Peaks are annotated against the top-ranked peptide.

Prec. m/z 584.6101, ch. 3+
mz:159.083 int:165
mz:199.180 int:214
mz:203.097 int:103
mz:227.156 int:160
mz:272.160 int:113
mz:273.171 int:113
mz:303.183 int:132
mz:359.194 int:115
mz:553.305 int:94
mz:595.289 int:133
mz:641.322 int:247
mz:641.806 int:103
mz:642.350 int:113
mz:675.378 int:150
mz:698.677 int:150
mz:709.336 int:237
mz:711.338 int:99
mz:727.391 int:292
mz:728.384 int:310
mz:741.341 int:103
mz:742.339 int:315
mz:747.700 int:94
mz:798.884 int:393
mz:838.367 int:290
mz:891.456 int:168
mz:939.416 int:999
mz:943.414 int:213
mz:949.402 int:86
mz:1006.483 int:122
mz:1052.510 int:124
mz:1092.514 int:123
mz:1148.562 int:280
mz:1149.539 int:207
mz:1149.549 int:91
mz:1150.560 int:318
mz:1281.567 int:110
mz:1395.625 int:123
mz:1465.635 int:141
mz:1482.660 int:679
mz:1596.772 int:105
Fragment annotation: y2 = 303.183 | y6 = 727.391 | y10 = 1148.562 | b3 = 272.160 | b4 = 359.194
Sequence: SALSNMGSNYSSHLQR [90%]
Cleavages seen: 5 of 15
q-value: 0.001
From protein: Troponin T type 3a (skeletal, fast) (tnnt3a, A0A8C4NRE8)
Protein positions: 176-191
Taxon: Dicentrarchus labrax
Residues the ladder does not order: S1-L3, N5-M6, G7-Y10, S11-L14, Q15-R16

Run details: Organism(s): Dicentrarchus labrax. The study tests how high pressure processing (600 MPa, 25 °C, 5 min) affects the quality and shelf life of European sea bass fillets stored at 2 °C, compared with unprocessed control fillets. Label-free SWATH-MS proteomics was run on pooled myofibrillar and sarcoplasmic protein extracts from control and processed fillets after short-term and long-term storage. Sample details: run type: pooled QC. For digestion, trypsin was used. Instrument: TripleTOF 5600.